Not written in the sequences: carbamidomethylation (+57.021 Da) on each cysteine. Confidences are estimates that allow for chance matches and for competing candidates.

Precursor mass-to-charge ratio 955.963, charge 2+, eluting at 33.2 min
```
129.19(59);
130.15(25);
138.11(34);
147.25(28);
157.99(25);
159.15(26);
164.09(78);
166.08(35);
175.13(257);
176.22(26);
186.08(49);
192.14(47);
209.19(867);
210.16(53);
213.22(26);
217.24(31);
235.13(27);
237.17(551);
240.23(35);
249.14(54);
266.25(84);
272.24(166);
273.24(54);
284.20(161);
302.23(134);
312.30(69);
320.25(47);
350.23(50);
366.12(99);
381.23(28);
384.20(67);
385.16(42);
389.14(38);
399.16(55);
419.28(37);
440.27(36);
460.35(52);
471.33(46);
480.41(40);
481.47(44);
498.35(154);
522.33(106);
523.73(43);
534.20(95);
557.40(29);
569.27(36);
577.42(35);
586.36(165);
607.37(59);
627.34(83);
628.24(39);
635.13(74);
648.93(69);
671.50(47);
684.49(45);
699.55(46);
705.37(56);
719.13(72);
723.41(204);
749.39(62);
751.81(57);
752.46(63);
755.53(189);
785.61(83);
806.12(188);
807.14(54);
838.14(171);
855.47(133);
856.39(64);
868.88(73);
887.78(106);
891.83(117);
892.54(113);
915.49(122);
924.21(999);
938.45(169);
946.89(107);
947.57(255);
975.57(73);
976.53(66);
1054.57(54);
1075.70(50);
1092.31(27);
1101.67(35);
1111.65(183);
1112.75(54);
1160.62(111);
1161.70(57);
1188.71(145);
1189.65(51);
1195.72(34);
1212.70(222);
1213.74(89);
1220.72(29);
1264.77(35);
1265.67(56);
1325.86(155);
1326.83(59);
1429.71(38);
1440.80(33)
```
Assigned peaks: y1+ +R = 175.13, y2+ +H = 312.30, y3+ +W = 498.35, y4+ +E = 627.34, y5+ +K = 755.53, y8+ +VAE = 1054.57, y9+ +G = 1111.65, y10+ +T = 1212.70, y11+ +I = 1325.86, y12+ +D = 1440.80, y14++ +M[+15.9949]S = 838.14, y15++ +V = 887.78, b2+ +HV = 237.17, b3+ +M[+15.9949] = 384.20, b4+ +S = 471.33, b5+ +D = 586.36, y3-H2O+ = 480.41, y10-NH3+ = 1195.72, b3-H2O+ = 366.12, a2+ = 209.19, a6+ = 671.50, b9-H2O+ or y7-NH3+ = 938.45, p-H2O++ = 946.89, imm(W) = 159.15, y4+ M+1 = 628.24, y9+ M+1 = 1112.75, y10+ M+1 = 1213.74, y11+ M+1 = 1326.83
Sequence: HVM[+15.9949]SDITGVAEKEWHR [99%]
Formula: C82H127N25O26S
Bonds covered: 13 of 15
Precursor neutral mass: 1909.911 Da

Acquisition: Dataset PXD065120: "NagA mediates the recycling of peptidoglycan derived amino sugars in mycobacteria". Material from Mycolicibacterium smegmatis was analysed. Sample conditions: material: whole cells; medium: Middlebrook 7H9; time: mid-exponential phase (OD600 0.8); genotype: wild type. Digestion of the proteins employed trypsin. Instrument for these spectra: Orbitrap Fusion. Fragment masses are of low resolution, good to about 0.5 m/z.